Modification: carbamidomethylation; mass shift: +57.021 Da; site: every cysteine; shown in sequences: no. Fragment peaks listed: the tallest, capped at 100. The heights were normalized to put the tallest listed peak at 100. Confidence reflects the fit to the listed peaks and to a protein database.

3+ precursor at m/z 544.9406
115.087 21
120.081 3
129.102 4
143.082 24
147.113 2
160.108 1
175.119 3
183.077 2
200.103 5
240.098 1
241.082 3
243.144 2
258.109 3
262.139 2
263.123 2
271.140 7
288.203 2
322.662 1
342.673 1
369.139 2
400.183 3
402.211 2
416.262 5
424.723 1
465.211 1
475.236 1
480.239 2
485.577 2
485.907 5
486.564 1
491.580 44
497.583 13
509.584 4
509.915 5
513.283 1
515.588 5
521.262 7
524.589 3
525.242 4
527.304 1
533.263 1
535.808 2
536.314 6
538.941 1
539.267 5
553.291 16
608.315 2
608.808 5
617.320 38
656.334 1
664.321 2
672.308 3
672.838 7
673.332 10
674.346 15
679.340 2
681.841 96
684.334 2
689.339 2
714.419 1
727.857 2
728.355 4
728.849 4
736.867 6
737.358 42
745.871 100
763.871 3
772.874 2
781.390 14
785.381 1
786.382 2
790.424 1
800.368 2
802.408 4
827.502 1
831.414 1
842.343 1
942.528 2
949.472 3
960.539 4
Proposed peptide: AAQEQRFQEEQLR
Probability correct: 99%
Mods: none; Chemical formula: C68H109N23O24; Cleavages seen: 11 of 12; Neutral mass: 1631.800 Da
Marked peaks: 745.87 [y11++]; 681.84 [y10++]; 737.36 [y11-NH3++]; 617.32 [y9++]; 143.08 [b2+]; 115.09 [a2+]; 553.29 [y8++]; 674.35 [y5+]; 781.39 [y12++]; 497.58 [y11+++]; 673.33 [y10-NH3++]; 672.84 [y10-H2O++]; 521.26 [y12+++]; 271.14 [b3+]; 736.87 [y11-H2O++]; 608.81 [y9-NH3++]; 416.26 [y3+]; 200.10 [internal AQ]; 539.27 [p-NH3+++]; 802.41 [y6+]; 258.11 [internal QE]; 120.08 [Imm-F]; 175.12 [y1+]; 400.18 [b4+]; 949.47 [y7+]; 480.24 [b8++]; 772.87 [y12-NH3++]; 608.32 [y9-H2O++]; 288.20 [y2+]; 243.14 [a3+]; 831.41 [b7+]; 538.94 [p-H2O+++]; 785.38 [y6-NH3+]; 342.67 [b6++]; 656.33 [y5-H2O+]; 475.24 [y7++]; 240.10 [internal QE-H2O]

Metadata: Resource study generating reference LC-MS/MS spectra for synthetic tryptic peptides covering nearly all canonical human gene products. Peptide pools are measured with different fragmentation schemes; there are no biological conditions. How were the ions fragmented? By HCD. Origin: chemical peptide synthesis.